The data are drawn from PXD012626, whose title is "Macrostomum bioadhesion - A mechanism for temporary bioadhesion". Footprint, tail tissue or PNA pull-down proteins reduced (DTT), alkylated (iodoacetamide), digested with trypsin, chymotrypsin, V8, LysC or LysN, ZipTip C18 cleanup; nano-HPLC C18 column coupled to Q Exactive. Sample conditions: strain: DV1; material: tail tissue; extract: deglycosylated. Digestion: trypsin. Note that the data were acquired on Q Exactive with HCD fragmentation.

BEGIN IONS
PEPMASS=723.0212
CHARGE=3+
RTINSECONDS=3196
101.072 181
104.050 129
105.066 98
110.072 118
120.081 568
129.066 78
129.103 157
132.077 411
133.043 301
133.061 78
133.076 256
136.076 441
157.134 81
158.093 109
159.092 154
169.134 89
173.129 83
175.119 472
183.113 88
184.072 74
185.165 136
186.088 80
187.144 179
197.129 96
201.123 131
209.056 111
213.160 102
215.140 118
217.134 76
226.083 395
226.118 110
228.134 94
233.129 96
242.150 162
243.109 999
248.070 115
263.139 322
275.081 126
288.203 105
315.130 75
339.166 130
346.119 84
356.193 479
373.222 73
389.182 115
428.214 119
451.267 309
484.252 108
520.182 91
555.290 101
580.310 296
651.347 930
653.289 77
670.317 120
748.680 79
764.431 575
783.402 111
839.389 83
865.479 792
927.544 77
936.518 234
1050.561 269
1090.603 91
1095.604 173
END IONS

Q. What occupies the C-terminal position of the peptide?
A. Arginine, i.e. R.

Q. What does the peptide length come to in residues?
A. 19 amino acid residues.

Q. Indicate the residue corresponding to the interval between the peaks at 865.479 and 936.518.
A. The two peaks differ by 71.039; this matches alanine (A), residue mass 71.037.

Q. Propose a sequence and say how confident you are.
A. NQLQADLSSC(+57.02)NATLAEYLR - 99%

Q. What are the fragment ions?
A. 101.072 [immonium Q]; 133.043 [immonium C(cam)]; 136.076 [immonium Y]; 158.093 [y(1)-NH3]; 173.129 [int. LS-CO]; 175.119 [y(1)]; 183.113 [int. LS-H2O]; 186.088 [int. NA]; 187.144 [int. TL-CO]; 197.129 [int. TL-H2O]; 201.123 [int. LS]; 215.140 [int. TL]; 226.083 [b(2)-NH3]; 242.150 [int. QL]; 243.109 [b(2)]; 248.070 [int. SC(+57.02)]; 275.081 [int. C(+57.02)N]; 288.203 [y(2)]; 315.130 [int. QAD]; 339.166 [b(3)-NH3]; 346.119 [int. C(+57.02)NA]; 356.193 [b(3)]; 428.214 [int. LQAD]; 451.267 [y(3)]; 484.252 [b(4)]; 555.290 [b(5)]; 580.310 [y(4)]; 651.347 [y(5)]; 653.289 [b(6)-NH3]; 670.317 [b(6)]; 764.431 [y(6)]; 783.402 [b(7)]; 865.479 [y(7)]; 936.518 [y(8)]; 1050.561 [y(9)]

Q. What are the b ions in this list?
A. b2, b3, b4, b5, b6 and b7.

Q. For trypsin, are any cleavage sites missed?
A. No missed sites.

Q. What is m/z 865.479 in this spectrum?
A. That's y(7) at m/z 865.479, in other words the last 7 residues (TLAEYLR), charge 1+.

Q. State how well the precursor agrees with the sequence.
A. The error is +2.0 ppm relative to the theoretical m/z of 723.0198.